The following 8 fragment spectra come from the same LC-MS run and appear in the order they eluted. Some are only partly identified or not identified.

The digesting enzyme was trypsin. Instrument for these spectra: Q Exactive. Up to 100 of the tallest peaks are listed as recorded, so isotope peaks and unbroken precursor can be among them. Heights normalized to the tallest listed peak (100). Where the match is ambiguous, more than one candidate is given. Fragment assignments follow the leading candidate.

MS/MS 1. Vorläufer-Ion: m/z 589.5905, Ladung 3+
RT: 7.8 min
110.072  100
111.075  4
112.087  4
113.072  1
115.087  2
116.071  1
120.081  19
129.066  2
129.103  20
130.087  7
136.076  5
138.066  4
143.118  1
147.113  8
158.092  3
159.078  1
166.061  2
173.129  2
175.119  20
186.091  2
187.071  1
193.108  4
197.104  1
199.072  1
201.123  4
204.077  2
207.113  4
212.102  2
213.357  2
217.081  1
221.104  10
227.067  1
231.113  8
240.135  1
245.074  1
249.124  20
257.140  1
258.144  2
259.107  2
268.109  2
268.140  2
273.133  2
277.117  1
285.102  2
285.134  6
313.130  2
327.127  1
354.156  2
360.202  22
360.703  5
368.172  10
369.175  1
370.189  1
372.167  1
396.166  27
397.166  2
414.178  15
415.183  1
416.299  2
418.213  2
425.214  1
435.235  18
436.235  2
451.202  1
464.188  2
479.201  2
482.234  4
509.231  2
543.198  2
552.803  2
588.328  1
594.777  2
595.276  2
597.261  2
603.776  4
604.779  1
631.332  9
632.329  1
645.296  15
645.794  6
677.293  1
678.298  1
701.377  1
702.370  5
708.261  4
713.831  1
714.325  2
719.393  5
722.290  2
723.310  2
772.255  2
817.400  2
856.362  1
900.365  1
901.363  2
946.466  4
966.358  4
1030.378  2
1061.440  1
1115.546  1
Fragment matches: 175.119 is y1 +R, 435.235 is y3 +PY, 719.393 is y6 +AGR, 360.202 is y6(2+), 482.234 is y8(2+) +ED, 603.776 is y10(2+) +QD, 677.293 is y11(2+) +M[+15.9949], 277.117 is b2 +EF, 414.178 is b3 +H, 158.092 is y1-17, 631.332 is y5-17, 702.370 is y6-17, 817.400 is y7-17, 594.777 is y10-18(2+), 645.296 is y11-64(2+), 259.107 is b2-18, 396.166 is b3-18, 543.198 is b4-18, 249.124 is a2, 129.066 is internal AG, 159.078 is internal DA-28, 187.071 is internal DA, 217.081 is internal DE-28, 227.067 is internal DE-18, 245.074 is internal DE, 257.140 is internal FH-28, 285.102 is internal HM[+15.9949], 285.134 is internal FH, 110.072 is Imm-H, 112.087 is Imm-R-17, 120.081 is Imm-F, 136.076 is Imm-Y, 111.075 is Imm-H 13C, 360.703 is y6(2+) 13C, 415.183 is b3 13C, 436.235 is y3 13C, 595.276 is y10-18(2+) 13C, 632.329 is y5-17 13C, 645.794 is y11-64(2+) 13C
Putative peptide: EFHM[+15.9949]QDEDAGRPYR (prob. 90%)
Calculated monoisotopic mass: 1765.7478 Da
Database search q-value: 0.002

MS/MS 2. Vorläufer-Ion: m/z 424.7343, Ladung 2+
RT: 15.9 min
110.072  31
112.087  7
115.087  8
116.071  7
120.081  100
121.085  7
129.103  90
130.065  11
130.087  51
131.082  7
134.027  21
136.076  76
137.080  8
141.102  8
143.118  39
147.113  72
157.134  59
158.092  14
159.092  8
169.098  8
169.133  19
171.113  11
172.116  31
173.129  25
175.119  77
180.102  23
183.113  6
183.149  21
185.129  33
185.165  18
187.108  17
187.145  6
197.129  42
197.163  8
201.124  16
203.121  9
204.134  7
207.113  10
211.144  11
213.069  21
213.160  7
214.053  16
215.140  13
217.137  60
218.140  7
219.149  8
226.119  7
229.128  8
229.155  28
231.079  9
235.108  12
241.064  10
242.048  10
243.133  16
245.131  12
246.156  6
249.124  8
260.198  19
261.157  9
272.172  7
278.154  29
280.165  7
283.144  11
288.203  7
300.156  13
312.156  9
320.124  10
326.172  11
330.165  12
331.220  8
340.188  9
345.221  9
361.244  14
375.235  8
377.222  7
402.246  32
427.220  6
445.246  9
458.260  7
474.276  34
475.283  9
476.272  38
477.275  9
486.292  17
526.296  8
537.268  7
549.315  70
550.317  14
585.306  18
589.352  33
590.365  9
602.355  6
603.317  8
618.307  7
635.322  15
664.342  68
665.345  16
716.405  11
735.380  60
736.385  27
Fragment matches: 175.119 is y1 +R, 246.156 is y2 +A, 345.221 is y3 +V, 402.246 is y4 +G, 549.315 is y5 +F, 664.342 is y6 +D, 735.380 is y7 +A, 185.129 is b2 +IA, 300.156 is b3 +D, 603.317 is b6 +FGV, 158.092 is y1-17, 229.128 is y2-17, 585.306 is b6-18, 157.134 is a2, 320.124 is internal DFG, 112.087 is Imm-R-17, 120.081 is Imm-F, 121.085 is Imm-F 13C, 550.317 is y5 13C, 665.345 is y6 13C, 736.385 is y7 13C
Putative peptide: IADFGVAR (prob. 98%)
Calculated monoisotopic mass: 847.4552 Da
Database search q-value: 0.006

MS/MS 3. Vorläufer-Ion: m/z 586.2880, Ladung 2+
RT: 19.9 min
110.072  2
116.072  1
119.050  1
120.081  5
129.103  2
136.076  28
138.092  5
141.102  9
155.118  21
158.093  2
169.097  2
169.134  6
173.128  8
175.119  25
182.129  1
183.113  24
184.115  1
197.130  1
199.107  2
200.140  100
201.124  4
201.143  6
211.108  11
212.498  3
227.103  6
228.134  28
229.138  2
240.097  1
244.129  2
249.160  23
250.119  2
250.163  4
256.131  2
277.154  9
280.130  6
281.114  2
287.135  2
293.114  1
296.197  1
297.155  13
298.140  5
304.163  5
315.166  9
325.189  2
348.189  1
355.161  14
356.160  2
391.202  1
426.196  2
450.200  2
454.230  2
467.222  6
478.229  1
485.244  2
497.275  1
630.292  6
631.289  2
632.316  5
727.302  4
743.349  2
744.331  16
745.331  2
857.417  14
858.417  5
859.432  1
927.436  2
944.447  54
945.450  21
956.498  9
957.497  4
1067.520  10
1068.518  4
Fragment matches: none
Putative peptide: no reliable match

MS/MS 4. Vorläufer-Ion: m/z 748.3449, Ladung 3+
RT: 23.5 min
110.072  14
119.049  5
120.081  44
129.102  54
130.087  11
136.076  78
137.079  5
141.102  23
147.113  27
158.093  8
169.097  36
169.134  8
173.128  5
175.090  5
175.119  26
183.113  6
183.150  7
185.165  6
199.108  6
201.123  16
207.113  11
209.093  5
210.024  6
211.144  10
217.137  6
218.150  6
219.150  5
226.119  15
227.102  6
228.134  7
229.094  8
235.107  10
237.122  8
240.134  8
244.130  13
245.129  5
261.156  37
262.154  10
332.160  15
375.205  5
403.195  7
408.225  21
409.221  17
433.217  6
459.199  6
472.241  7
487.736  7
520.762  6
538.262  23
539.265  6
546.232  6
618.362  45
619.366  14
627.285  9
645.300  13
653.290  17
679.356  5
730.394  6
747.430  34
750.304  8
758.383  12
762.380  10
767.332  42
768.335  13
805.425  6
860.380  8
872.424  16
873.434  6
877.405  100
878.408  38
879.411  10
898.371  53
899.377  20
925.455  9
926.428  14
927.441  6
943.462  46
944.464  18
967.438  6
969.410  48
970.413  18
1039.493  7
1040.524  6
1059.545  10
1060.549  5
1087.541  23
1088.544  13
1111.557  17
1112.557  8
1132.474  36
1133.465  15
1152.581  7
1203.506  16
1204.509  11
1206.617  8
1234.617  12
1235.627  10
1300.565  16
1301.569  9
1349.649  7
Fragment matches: none
Putative peptide: no confident match

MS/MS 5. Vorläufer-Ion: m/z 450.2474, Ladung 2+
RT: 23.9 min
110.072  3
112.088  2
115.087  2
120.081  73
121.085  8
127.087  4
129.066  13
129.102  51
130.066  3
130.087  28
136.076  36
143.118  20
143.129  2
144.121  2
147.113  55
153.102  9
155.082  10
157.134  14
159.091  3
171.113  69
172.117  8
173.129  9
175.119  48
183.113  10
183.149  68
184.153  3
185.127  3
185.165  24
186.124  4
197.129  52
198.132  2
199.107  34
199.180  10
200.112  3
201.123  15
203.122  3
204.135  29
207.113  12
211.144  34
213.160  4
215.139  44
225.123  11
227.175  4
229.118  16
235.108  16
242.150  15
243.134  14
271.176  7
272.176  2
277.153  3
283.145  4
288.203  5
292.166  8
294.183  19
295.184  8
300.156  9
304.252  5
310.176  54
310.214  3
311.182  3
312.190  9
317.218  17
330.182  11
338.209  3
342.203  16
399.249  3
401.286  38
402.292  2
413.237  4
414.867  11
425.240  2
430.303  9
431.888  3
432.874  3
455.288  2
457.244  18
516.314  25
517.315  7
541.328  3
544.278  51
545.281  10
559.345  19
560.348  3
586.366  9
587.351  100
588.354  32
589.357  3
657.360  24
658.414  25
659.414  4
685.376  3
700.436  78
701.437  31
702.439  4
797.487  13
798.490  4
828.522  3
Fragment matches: 147.113 is y1 +K, 310.176 is y2 +Y, 457.244 is y3 +F, 544.278 is y4 +S, 657.360 is y5 +L, 243.134 is b2 +EL, 129.102 is y1-18, 130.087 is y1-17, 292.166 is y2-18, 225.123 is b2-18, 338.209 is b3-18, 425.240 is b4-18, 215.139 is a2, 120.081 is Imm-F, 136.076 is Imm-Y, 121.085 is Imm-F 13C, 311.182 is y2 13C, 545.281 is y4 13C
Putative peptide: ELLSFYK (prob. 30%) / EILSFYK (prob. 30%) / EIISFYK (prob. 30%)

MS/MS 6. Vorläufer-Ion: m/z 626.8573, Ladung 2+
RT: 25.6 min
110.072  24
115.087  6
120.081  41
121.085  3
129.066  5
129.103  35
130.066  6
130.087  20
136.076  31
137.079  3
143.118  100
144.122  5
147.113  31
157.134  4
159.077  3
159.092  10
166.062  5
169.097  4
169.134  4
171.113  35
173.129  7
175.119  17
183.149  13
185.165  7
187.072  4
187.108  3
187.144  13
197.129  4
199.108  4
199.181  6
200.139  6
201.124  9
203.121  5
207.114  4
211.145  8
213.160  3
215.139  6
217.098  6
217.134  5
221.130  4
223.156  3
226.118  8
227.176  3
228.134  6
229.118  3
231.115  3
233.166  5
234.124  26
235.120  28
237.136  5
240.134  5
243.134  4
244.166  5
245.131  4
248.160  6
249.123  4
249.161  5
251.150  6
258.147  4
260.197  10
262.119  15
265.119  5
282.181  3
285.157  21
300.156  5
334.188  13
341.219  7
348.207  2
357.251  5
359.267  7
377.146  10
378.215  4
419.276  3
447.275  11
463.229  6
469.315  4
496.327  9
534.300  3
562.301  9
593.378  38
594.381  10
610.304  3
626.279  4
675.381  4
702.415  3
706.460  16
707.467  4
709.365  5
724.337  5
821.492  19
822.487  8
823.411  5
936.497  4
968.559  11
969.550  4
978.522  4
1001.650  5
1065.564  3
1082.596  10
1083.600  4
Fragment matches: 147.113 is y1 +K, 359.267 is y3 +IV, 496.327 is y4 +H, 593.378 is y5 +P, 706.460 is y6 +L, 821.492 is y7 +D, 968.559 is y8 +F, 1082.596 is y9 +N, 171.113 is b2 +GI, 285.157 is b3 +N, 129.103 is y1-18, 130.087 is y1-17, 1065.564 is y9-17, 143.118 is a2, 183.149 is internal LP-28, 185.165 is internal IV-28, 200.139 is internal IN-28, 201.124 is internal DL-28, 211.145 is internal LP, 213.160 is internal IV, 223.156 is internal HI-28, 228.134 is internal IN, 229.118 is internal DL, 234.124 is internal NF-28, 235.120 is internal PH, 251.150 is internal HI, 262.119 is internal NF, 377.146 is internal NFD, 447.275 is internal PHIV, 463.229 is internal DLPH, 110.072 is Imm-H, 120.081 is Imm-F, 121.085 is Imm-F 13C, 144.122 is a2 13C, 594.381 is y5 13C, 707.467 is y6 13C, 1083.600 is y9 13C
Putative peptide: GINFDLPHIVK (prob. 98%)
Calculated monoisotopic mass: 1251.6976 Da
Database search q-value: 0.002

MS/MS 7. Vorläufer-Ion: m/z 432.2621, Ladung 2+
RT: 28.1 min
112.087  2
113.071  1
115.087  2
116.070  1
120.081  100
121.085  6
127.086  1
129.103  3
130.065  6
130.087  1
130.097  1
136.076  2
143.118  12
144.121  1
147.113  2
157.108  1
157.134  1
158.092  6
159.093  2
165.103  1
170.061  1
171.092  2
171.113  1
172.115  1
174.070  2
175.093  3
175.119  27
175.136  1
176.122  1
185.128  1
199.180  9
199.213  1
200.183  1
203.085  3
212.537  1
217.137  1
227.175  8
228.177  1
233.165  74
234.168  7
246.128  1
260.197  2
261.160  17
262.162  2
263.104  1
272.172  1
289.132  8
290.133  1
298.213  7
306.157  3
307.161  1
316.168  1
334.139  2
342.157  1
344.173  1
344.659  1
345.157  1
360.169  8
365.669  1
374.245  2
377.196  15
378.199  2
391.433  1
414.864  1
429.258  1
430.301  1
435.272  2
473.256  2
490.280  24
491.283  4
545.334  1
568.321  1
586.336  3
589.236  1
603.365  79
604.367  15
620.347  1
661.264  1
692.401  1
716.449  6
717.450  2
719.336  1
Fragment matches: 175.119 is y1 +R, 306.157 is y2 +M, 377.196 is y3 +A, 490.280 is y4 +L, 603.365 is y5 +L, 716.449 is y6 +I, 261.160 is b2 +FI, 374.245 is b3 +L, 157.108 is y1-18, 158.092 is y1-17, 289.132 is y2-17, 360.169 is y3-17, 473.256 is y4-17, 586.336 is y5-17, 233.165 is a2, 157.134 is internal LA-28, 185.128 is internal LA, 199.180 is internal IL-28, 203.085 is internal AM, 227.175 is internal IL, 298.213 is internal LLA, 316.168 is internal LAM, 112.087 is Imm-R-17, 120.081 is Imm-F, 121.085 is Imm-F 13C, 176.122 is y1 13C, 200.183 is internal IL-28 13C, 228.177 is internal IL 13C, 234.168 is a2 13C, 262.162 is b2 13C, 290.133 is y2-17 13C, 307.161 is y2 13C, 378.199 is y3 13C, 491.283 is y4 13C, 604.367 is y5 13C, 717.450 is y6 13C
Putative peptide: FILLAMR (prob. 95%)
Calculated monoisotopic mass: 862.5099 Da
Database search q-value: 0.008

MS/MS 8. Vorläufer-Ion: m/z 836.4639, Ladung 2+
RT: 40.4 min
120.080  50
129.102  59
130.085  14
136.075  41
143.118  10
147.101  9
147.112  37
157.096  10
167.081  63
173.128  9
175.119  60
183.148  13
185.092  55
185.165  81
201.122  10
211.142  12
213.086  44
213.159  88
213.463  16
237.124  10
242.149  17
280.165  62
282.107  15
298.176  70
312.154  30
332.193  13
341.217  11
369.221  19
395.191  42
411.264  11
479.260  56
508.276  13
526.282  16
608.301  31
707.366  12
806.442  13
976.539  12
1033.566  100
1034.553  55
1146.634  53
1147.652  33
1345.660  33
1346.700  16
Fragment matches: 147.112 is y1 +K, 332.193 is y3 +GQ, 479.260 is y4 +F, 608.301 is y5 +E, 707.366 is y6 +V, 806.442 is y7 +V, 976.539 is y9 +GL, 1033.566 is y10 +G, 1146.634 is y11 +L, 526.282 is b5, 129.102 is y1-18, 130.085 is y1-17, 395.191 is b4-18, 508.276 is b5-18, 201.122 is a2, 298.176 is a3, 341.217 is internal ILGG, 120.080 is Imm-F
Putative peptide: IDPSILGGLVVEFGQK (prob. 90%)
Calculated monoisotopic mass: 1670.9243 Da
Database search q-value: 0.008